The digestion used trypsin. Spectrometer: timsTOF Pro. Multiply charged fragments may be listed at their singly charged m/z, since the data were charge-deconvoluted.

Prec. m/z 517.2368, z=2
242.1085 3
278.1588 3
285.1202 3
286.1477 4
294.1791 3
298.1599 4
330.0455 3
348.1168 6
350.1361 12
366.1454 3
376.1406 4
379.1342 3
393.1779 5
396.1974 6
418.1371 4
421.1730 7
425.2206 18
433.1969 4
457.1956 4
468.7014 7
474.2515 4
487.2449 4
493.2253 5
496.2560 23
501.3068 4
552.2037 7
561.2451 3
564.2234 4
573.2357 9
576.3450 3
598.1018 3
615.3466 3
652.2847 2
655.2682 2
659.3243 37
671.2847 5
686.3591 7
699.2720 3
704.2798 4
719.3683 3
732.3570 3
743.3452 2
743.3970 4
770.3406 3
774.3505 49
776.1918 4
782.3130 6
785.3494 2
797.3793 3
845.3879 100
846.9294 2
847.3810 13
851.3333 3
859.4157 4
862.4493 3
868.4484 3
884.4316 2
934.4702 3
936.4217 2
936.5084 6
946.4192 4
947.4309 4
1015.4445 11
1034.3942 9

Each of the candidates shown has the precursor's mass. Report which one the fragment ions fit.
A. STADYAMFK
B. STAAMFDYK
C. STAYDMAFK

Option A. The number of matched b and y ions is 7 for A, 3 for B and 5 for C.

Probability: 99%
Explained peaks:
- 294.1791: y_2
- 350.1361: int. ADY
- 366.1454: int. YAM
- 421.1730: int. ADYA
- 425.2206: y_3
- 496.2560: y_4
- 659.3243: y_5
- 774.3505: y_6
- 845.3879: y_7
- 946.4192: y_8
- 947.4309: y_8 13C